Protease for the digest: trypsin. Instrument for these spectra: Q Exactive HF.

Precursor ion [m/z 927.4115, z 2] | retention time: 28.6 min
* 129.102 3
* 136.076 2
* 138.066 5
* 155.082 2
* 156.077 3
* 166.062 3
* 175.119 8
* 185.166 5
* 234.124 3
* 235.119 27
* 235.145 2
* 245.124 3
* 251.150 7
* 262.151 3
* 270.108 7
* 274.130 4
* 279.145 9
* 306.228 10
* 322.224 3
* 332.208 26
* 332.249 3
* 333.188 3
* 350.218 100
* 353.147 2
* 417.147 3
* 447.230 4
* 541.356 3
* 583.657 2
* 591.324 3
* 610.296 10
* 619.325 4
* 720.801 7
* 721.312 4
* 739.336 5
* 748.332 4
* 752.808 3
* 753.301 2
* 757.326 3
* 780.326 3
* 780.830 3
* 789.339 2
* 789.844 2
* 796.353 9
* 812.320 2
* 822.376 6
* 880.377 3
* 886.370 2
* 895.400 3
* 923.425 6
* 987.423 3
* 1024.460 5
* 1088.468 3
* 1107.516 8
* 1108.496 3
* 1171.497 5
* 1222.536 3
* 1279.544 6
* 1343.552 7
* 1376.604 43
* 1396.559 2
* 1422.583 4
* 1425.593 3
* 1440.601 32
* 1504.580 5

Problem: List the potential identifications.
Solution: VLHPGDM(ox)TTM(ox)EYNASR (confidence 99%)

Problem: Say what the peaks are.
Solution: immonium Y at 136.076; PG internal at 155.082; y1 at 175.119; a2 at 185.166; HP internal at 235.119; y2-NH3 at 245.124; LH internal at 251.150; y2 at 262.151; PGD internal at 270.108; a3 at 322.224; b3-H2O at 332.208; y3 at 333.188; b3 at 350.218; PGDM(ox) internal at 417.147; y4 at 447.230; a6 at 591.324; y5 at 610.296; b6 at 619.325; y6 at 739.336; y13++ at 752.808; y14-H2O++ at 812.320; y7-CH4SO at 822.376; y7 at 886.370; y8-CH4SO at 923.425; y8 at 987.423; y9 at 1088.468; y10-CH4SO at 1171.497; y12-CH4SO at 1343.552; y13-CH4SO at 1440.601